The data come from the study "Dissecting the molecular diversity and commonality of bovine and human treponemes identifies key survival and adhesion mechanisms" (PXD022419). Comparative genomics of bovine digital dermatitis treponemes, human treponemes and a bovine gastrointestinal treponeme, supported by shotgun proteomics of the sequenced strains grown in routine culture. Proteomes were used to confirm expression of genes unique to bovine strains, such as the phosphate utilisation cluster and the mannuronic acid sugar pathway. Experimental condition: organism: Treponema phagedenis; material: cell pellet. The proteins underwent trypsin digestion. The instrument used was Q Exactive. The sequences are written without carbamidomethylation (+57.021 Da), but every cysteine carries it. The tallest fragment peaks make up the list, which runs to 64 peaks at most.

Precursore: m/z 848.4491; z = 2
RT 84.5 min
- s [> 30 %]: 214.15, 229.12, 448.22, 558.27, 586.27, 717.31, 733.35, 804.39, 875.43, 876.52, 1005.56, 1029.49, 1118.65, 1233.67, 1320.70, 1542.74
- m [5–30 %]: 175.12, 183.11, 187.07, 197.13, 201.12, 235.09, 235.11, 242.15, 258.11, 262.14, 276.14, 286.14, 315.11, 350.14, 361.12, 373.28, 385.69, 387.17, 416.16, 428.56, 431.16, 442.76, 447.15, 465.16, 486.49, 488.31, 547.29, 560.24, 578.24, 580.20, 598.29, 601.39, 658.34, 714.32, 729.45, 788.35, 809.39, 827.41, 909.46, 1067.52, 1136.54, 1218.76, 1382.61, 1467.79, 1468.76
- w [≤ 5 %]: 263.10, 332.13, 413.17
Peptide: IDFSDIEFQIDLLK (confidence 99%)
Theoretical neutral mass: 1694.8767 Da
Mass error: +4.1 ppm
Observed mass: 1694.884 Da
Order not fixed by the main ion series: I1-D2, L12-K14
Peak labels: y3 at 373.28; y4 at 488.31; y5 at 601.39; y6 at 729.45; y7 at 876.52; y8 at 1005.56; y9 at 1118.65; y10 at 1233.67; y11 at 1320.70; y12 at 1467.79; b2 at 229.12; b5 at 578.24; b5-H2O at 560.24; a2 at 201.12; int. DFS-H2O at 332.13; int. DFS at 350.14; int. DFSD at 465.16